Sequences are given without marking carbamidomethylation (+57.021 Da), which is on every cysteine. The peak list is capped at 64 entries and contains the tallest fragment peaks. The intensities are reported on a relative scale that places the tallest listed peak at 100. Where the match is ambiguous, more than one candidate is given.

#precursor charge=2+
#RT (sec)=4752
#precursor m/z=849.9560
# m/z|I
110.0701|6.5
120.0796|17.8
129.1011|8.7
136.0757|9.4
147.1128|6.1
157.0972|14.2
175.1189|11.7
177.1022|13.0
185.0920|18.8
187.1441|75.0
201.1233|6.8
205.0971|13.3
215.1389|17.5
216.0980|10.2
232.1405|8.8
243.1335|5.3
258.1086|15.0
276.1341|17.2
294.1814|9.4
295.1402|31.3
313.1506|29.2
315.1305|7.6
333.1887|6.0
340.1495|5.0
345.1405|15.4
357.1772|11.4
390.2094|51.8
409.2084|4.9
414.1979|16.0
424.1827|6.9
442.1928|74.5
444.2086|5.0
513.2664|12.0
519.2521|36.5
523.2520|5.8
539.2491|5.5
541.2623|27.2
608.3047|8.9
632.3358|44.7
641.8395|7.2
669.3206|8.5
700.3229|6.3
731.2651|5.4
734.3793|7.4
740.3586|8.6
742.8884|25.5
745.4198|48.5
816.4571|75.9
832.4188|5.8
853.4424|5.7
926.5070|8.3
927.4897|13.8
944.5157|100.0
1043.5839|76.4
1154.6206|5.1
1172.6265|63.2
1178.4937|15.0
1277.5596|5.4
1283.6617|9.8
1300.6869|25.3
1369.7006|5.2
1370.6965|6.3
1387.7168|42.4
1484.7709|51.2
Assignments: y1 at 175.1189, y2 at 232.1405, y3 at 333.1887, y4 at 390.2094, y5 at 519.2521, y6 at 632.3358, y7 at 745.4198, y8 at 816.4571, y9 at 944.5157, y10 at 1043.5839, y11 at 1172.6265, y12 at 1300.6869, y13 at 1387.7168, y14 at 1484.7709, y14++ at 742.8884, b2 at 215.1389, y9-H2O at 926.5070, y9-NH3 at 927.4897, y11-H2O at 1154.6206, y12-NH3 at 1283.6617, y12-H2O++ at 641.8395, y13-H2O at 1369.7006, y13-NH3 at 1370.6965, y14-NH3++ at 734.3793, b3-H2O at 294.1814, a2 at 187.1441, int. PS-CO at 157.0972, int. PS at 185.0920, int. SQ at 216.0980, int. LE at 243.1335, int. QE at 258.1086, int. PSQ-H2O at 295.1402, int. PSQ at 313.1506, int. SQE at 345.1405, int. QEV at 357.1772, int. PSQE at 442.1928, int. SQEV at 444.2086, int. PSQEV at 541.2623, int. PSQEVQ at 669.3206
Peptide matches: {"TLPSQEVQALLEGTGR": 0.99}
PTMs: none; Formula: C72H123N21O26; Monoisotopic mass: 1697.8948 Da; Precursor error: +1.5 ppm; Explained intensity: 83%; Neutral mass: 1697.897 Da; Residues the ladder does not order: T1-L2

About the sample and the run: organism=Homo sapiens. Peptides were fragmented with HCD.